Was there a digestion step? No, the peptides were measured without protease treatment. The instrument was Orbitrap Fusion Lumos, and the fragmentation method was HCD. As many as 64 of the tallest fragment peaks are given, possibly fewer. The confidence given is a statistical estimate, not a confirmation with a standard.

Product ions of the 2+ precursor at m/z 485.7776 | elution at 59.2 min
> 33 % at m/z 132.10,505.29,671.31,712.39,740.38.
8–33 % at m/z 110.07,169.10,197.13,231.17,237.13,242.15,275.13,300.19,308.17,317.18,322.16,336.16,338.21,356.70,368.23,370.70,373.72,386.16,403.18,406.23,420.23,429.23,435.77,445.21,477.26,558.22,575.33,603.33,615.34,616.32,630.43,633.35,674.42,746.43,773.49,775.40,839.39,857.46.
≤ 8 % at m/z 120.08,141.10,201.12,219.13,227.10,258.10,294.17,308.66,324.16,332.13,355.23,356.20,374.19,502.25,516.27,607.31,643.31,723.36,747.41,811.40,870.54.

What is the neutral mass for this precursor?
Neutral mass: 969.541 Da; formula: (m/z − 1.00728) × 2.

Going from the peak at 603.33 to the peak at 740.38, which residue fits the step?
Difference 137.05, in line with histidine (H) (residue mass 137.06).

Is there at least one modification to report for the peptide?
Yes. Present: cyclisation to pyroglutamate on the N-terminus.

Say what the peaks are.
y1+ +L (132.10), y2+ +V (231.17), y3+ +H (368.23), y4+ +H (505.29), y5+ +Q (633.35), y5++ (317.18), y6+ +L (746.43), y6++ (373.72), b3+ +[-17.0265]-QIL (338.21), b5+ +QH (603.33), b6+ +H (740.38), b6++ (370.70), b7++ +V (420.23), y5-NH3+ (616.32), y5-NH3++ (308.66), b6-NH3+ (723.36), a2+ (197.13), a5+ (575.33), a6+ (712.39), precursor-NH3++ (477.26), internal HV (237.13), internal LQ (242.15), internal HH (275.13), internal ILQ (355.23), internal HHV (374.19), internal QHH (403.18), internal QHHV (502.25), internal LQHH (516.27), immonium H (110.07)

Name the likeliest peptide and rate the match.
[-17.0265]-QILQHHVL, 0.99
Looks chimeric with: LPSM[+15.9949]PEPAL/2 at m/z 485.75, with y3+ (300.19), y4+ (429.23), b4+ (445.21), b6+ (671.31)